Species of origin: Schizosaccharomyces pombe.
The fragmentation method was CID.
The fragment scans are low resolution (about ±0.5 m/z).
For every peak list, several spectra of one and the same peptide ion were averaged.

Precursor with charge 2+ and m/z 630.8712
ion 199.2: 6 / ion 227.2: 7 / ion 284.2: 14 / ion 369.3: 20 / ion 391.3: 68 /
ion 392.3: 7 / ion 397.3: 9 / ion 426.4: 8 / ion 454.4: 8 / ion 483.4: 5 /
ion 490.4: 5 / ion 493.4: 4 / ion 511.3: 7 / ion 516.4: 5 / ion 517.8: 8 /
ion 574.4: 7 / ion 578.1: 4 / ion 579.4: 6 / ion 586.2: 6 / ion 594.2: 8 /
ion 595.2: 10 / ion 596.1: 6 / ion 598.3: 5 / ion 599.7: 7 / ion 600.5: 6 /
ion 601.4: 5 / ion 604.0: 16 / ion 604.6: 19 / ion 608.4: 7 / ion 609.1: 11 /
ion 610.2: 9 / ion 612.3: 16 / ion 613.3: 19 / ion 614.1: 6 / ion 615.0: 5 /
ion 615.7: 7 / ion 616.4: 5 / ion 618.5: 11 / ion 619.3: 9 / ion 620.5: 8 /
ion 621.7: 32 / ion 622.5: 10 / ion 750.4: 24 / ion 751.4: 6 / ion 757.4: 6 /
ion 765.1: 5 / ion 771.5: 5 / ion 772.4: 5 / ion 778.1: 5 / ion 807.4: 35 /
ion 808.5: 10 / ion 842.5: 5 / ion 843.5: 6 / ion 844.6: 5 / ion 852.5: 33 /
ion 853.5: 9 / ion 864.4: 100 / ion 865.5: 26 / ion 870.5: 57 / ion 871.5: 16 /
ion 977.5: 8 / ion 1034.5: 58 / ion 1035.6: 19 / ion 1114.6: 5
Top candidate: LLGLGGPYVPFK (confidence 99%)
Explained intensity: 72%
Taxon: Schizosaccharomyces pombe
Assigned peaks: 391.3 (y3); 490.4 (y4); 750.4 (y6); 807.4 (y7); 864.4 (y8); 977.5 (y9); 1034.5 (y10); 517.8 (y10^2+); 574.4 (y11^2+); 227.2 (b2); 284.2 (b3); 397.3 (b4); 454.4 (b5); 511.3 (b6); 608.4 (b7); 771.5 (b8); 870.5 (b9); 1114.6 (b11); 493.4 (b6-H2O); 852.5 (b9-H2O); 199.2 (a2); 369.3 (a4); 426.4 (a5); 483.4 (a6); 842.5 (a9); 621.7 (precursor-H2O^2+); 392.3 (y3 M+1); 751.4 (y6 M+1); 808.5 (y7 M+1); 853.5 (b9-H2O M+1); 865.5 (y8 M+1); 871.5 (b9 M+1); 1035.6 (y10 M+1)